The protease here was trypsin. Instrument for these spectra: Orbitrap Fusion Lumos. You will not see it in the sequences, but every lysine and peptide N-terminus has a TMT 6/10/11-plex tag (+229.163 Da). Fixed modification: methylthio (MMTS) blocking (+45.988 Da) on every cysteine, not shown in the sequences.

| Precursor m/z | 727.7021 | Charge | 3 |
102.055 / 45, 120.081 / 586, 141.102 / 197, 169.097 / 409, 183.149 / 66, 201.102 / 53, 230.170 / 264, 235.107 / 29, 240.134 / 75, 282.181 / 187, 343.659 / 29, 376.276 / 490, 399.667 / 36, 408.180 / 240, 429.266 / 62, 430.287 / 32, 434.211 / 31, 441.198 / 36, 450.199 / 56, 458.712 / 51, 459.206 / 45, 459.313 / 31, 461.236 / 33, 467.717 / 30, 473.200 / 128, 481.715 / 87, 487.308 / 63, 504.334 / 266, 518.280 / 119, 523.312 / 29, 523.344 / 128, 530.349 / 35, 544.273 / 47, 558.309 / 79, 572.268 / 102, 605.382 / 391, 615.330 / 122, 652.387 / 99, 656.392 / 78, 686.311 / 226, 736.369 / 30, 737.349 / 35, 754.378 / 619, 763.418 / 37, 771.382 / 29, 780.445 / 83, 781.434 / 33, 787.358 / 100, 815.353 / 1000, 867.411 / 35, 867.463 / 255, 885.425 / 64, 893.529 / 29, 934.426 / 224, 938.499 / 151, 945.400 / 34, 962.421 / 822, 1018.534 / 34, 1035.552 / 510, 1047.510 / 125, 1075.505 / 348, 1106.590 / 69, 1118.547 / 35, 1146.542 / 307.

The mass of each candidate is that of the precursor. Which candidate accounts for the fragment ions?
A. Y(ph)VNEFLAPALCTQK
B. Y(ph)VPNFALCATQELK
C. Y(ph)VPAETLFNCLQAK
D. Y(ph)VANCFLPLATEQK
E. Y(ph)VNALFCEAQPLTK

Candidate A.

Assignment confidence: 99%
Peak labels: 376.28 y1; 504.33 y2; 605.38 y3; 754.38 y4; 867.46 y5; 938.50 y6; 1035.55 y7; 518.28 y7²⁺; 1106.59 y8; 473.20 b1; 572.27 b2; 686.31 b3; 815.35 b4; 962.42 b5; 1075.51 b6; 1146.54 b7; 487.31 y2-NH3; 736.37 y4-H2O; 737.35 y4-NH3; 461.24 y6-NH3²⁺; 1018.53 y7-NH3; 945.40 b5-NH3; 544.27 a2; 787.36 a4; 934.43 a5; 1047.51 a6; 1118.55 a7; 141.10 int. AP-CO; 169.10 int. AP; 240.13 int. APA; 282.18 int. LAP; 102.06 immonium E; 120.08 immonium F; 230.17 whole tag